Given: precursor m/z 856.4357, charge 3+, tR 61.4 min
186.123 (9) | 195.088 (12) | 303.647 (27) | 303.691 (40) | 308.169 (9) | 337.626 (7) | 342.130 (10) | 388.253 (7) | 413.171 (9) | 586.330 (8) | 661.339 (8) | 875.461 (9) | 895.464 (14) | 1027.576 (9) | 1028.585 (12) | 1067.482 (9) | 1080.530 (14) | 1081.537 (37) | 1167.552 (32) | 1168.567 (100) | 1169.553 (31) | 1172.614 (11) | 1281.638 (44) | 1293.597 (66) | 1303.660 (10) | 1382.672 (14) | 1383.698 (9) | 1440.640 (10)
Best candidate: KAGETVKVNVTFPEDYQSADLAGK
P(correct): 0.90
PTMs: none; Mass error: -2.4 ppm; Explained intensity: 27%; Organism: Streptococcus mutans; Neutral mass: 2566.285 Da; Order not shown by the fragments: K1-V6, K7-T11, P13-E14, D15-Q17, S18-D20, L21-K24
Ions assigned:
186.123 (9) y2-H2O | 195.088 (12) unassigned | 303.647 (27) unassigned | 303.691 (40) unassigned | 308.169 (9) unassigned | 337.626 (7) unassigned | 342.130 (10) unassigned | 388.253 (7) y4 | 413.171 (9) unassigned | 586.330 (8) b6 | 661.339 (8) y7 | 875.461 (9) unassigned | 895.464 (14) unassigned | 1027.576 (9) unassigned | 1028.585 (12) unassigned | 1067.482 (9) y10 | 1080.530 (14) unassigned | 1081.537 (37) b20-H2O++ | 1167.552 (32) unassigned | 1168.567 (100) unassigned | 1169.553 (31) unassigned | 1172.614 (11) unassigned | 1281.638 (44) unassigned | 1293.597 (66) y12 | 1303.660 (10) unassigned | 1382.672 (14) unassigned | 1383.698 (9) unassigned | 1440.640 (10) y13

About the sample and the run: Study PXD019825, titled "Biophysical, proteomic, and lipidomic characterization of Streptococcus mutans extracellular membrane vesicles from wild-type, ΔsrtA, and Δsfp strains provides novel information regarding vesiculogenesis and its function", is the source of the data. Species of origin: Streptococcus mutans serotype C. Conditions of this sample: material: cytoplasmic membrane; medium: Terleckyj defined medium; genotype: wild type. Digest: trypsin. Acquisition instrument: Q Exactive HF.